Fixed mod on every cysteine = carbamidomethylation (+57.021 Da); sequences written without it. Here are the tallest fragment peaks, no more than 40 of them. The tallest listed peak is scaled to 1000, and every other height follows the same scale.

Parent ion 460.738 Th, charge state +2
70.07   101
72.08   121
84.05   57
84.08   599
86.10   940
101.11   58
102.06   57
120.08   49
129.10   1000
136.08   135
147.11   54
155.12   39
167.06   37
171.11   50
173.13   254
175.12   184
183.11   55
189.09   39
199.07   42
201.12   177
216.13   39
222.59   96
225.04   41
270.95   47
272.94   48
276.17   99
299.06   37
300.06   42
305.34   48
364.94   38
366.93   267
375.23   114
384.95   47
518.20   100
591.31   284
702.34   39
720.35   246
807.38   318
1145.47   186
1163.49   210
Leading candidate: LSESEVTR [very strong, 99%]
Modified residues: none
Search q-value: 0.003
Protein's organism: Verticillium dahliae
Measured neutral mass: 919.461 Da
Order not shown by the fragments: S4-E5
Peaks accounted for: 86.10 = imm(L/I), 807.38 = y7+, 591.31 = y5+, 173.13 = a2+, 720.35 = y6+, 175.12 = y1+, 201.12 = b2+, 72.08 = imm(V), 375.23 = y3+, 276.17 = y2+, 102.06 = imm(E), 84.05 = imm(E-H2O), 183.11 = b2-H2O+, 702.34 = y6-H2O+

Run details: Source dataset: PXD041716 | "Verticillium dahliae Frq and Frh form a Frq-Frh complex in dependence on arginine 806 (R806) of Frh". The sample was taken from Verticillium dahliae JR2. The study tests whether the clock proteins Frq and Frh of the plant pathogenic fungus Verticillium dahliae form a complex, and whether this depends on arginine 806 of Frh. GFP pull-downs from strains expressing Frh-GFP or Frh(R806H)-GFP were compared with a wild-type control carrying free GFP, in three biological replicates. Enzyme used for proteolysis: trypsin. Which instrument? Q Exactive HF. These are deconvoluted peaks, so an ion of higher charge, the precursor included, can appear at its 1+ m/z.